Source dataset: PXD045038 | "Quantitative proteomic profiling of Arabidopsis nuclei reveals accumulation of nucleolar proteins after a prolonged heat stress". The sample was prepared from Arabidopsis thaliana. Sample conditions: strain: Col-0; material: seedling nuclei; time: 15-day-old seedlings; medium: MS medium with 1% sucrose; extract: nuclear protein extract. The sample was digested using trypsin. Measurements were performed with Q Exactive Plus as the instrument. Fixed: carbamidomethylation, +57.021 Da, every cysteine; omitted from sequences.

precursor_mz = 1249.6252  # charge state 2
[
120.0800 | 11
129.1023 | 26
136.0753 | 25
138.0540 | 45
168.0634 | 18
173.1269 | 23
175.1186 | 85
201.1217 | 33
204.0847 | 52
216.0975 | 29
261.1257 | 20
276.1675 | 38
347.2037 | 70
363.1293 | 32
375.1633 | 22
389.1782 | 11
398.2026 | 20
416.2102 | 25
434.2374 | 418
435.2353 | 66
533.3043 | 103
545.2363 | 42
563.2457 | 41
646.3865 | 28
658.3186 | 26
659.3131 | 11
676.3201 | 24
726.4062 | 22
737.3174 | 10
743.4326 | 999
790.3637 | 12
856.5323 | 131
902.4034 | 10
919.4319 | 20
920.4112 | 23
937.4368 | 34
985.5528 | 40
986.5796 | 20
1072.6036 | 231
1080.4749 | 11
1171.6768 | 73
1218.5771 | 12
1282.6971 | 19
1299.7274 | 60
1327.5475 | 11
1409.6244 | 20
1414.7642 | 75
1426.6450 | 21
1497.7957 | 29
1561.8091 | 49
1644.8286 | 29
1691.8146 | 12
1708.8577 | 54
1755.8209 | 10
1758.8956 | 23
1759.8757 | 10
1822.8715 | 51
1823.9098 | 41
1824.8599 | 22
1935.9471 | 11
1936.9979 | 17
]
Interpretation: SLSQM(+15.99)LNFM(+15.99)DQVSEIPLVSATR
Match probability: 99%
Other candidates: nothing close
PTMs: oxidation on M5 and oxidation on M9
Molecular formula: C106H176N28O37S2
Precursor mass error: +6.6 ppm
Intensity explained: 87%
Bond coverage: 19 of 21
Precursor neutral mass: 2497.236 Da
Fragment ions: [(743.43, "y7"), (434.24, "y4"), (1072.60, "y10"), (856.53, "y8"), (533.30, "y5"), (175.12, "y1"), (1414.76, "y13"), (1171.68, "y11"), (347.20, "y3"), (1299.73, "y12"), (1708.86, "y15"), (1822.87, "y16"), (1561.81, "y14"), (545.24, "b5-H2O"), (563.25, "b5"), (985.55, "y9"), (276.17, "y2"), (937.44, "b8"), (201.12, "b2"), (216.10, "int SQ"), (1497.80, "y14-CH4SO"), (646.39, "y6"), (658.32, "b6-H2O"), (416.21, "b4"), (676.32, "b6"), (173.13, "a2"), (1758.90, "y16-CH4SO"), (920.41, "b8-NH3"), (726.41, "y7-NH3"), (1426.65, "b12"), (1409.62, "b12-NH3"), (261.13, "int M(+15.99)L"), (398.20, "b4-H2O"), (919.43, "b8-H2O"), (1282.70, "y12-NH3"), (1691.81, "y15-NH3"), (790.36, "b7"), (659.31, "b6-NH3"), (120.08, "F immonium"), (1327.55, "b11"), (1935.95, "y17"), (1755.82, "b15")]